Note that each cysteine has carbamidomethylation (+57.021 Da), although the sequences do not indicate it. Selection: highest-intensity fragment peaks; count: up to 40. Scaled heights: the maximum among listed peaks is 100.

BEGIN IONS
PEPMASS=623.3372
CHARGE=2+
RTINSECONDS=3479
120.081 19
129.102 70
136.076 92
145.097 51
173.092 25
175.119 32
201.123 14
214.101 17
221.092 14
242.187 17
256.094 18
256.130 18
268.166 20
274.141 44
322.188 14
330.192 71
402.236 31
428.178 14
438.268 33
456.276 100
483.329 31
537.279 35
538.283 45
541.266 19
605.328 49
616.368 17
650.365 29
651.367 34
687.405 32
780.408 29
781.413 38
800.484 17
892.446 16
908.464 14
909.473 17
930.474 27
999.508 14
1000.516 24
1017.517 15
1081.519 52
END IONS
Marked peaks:
a(2): 145.097
y(3): 274.141
y(7): 687.405
y(4): 402.236
b(2): 173.092
b(6)-H2O: 541.266
y(3)-H2O: 256.130
y(6): 616.368
y(8): 800.484
b(5)-H2O: 428.178
Suggested sequence: TADGTLATLKPGT
Probability correct: 99%
Other possibilities: none
Modified residues: none
Precursor error: -1.1 ppm
Explained intensity: 21%
Bond coverage: 6 of 12
Neutral mass: 1244.660 Da
Residues whose order the peaks leave open: T1-A2, D3-T5, T8-L9, P11-T13

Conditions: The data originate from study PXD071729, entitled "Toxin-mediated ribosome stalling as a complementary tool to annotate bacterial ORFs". The sample originates from Mycobacterium tuberculosis H37Rv. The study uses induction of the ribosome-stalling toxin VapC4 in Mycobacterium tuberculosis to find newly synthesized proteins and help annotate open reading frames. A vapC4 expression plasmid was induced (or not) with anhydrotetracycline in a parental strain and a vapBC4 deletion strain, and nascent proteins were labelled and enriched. Cleaved with trypsin. The mass spectrometer used for acquisition was Orbitrap Eclipse.